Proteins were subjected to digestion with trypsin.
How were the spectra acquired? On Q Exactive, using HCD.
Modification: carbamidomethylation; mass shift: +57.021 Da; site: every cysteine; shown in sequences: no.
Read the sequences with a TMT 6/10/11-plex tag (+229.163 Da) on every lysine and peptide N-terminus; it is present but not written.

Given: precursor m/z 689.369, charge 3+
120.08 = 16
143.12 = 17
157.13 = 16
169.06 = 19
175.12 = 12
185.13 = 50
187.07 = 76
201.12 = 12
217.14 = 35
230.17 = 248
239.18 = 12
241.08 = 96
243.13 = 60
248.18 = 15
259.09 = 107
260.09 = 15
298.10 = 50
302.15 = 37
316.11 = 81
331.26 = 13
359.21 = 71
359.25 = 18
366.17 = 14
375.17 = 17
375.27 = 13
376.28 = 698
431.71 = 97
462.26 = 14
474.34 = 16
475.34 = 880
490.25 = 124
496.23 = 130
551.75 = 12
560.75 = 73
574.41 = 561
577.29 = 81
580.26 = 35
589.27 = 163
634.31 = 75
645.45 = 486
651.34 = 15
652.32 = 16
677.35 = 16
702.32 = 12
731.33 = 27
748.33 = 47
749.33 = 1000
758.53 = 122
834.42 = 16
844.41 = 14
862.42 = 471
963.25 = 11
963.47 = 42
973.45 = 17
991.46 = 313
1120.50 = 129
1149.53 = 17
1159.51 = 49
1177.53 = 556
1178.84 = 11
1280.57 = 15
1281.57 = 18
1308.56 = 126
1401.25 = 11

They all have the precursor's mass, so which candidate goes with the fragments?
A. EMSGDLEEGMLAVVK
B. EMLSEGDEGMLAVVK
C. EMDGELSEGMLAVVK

EMSGDLEEGMLAVVK, choice A. Series b and y, matched ions: 15 for A, 11 for B and 11 for C.

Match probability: 0.99
Peak assignments: 157.13: internal LA-CO; 169.06: internal EG-H2O; 185.13: internal LA; 187.07: internal EG; 230.17: intact tag; 241.08: internal EE-H2O; 243.13: internal LE; 259.09: internal EE; 260.09: internal SGD; 298.10: internal EEG-H2O; 302.15: internal GML; 316.11: internal EEG; 359.21: b1; 359.25: y1-NH3; 376.28: y1; 462.26: a2; 475.34: y2; 490.25: b2; 574.41: y3; 577.29: b3; 634.31: b4; 645.45: y4; 731.33: b5-H2O; 749.33: b5; 758.53: y5; 834.42: a6; 844.41: b6-H2O; 862.42: b6; 963.47: a7; 973.45: b7-H2O; 991.46: b7; 1120.50: b8; 1149.53: a9; 1159.51: b9-H2O; 1177.53: b9; 1280.57: a10; 1281.57: a10 13C; 1308.56: b10